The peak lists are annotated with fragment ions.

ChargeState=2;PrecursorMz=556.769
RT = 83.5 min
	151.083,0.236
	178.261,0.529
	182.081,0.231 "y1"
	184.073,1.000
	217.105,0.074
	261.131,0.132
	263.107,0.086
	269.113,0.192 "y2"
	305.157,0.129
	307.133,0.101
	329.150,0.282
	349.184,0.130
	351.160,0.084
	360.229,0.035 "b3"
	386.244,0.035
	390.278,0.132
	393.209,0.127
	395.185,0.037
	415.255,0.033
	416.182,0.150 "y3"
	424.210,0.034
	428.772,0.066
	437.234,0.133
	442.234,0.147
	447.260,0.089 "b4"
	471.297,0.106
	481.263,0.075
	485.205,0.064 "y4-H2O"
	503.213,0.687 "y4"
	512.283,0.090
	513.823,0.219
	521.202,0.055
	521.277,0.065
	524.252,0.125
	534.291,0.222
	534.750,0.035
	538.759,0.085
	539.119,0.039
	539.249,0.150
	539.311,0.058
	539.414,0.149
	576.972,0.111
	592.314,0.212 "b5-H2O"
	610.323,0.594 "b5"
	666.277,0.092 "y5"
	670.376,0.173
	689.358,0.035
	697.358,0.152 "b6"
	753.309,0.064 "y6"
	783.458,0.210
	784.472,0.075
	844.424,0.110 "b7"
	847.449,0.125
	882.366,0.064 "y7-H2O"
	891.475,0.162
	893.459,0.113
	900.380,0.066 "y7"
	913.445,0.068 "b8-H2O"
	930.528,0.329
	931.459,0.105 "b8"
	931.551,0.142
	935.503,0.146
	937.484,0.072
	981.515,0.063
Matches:
  VLFSYSFSY (prob. 99%)
Molecular formula: C56H73N9O15
Matched intensity: 31%
Bonds covered: 7 of 8
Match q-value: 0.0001
Protein: ATP synthase F(0) complex subunit f, mitochondrial (ATP5MF, P56134)
Protein positions: 74-82
Residues the ladder does not order: V1-L2

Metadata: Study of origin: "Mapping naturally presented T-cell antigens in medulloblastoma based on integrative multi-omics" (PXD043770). Species: Homo sapiens. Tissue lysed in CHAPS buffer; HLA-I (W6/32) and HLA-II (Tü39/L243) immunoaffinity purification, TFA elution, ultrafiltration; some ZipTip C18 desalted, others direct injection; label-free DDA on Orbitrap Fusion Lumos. Experimental condition: material: brain tumor tissue; clinical group: medulloblastoma; extract: HLA class I immunoprecipitation (W6/32). Note that the peptides were measured with no protease digestion. The instrument in this experiment was Orbitrap Fusion Lumos; ions were fragmented by CID.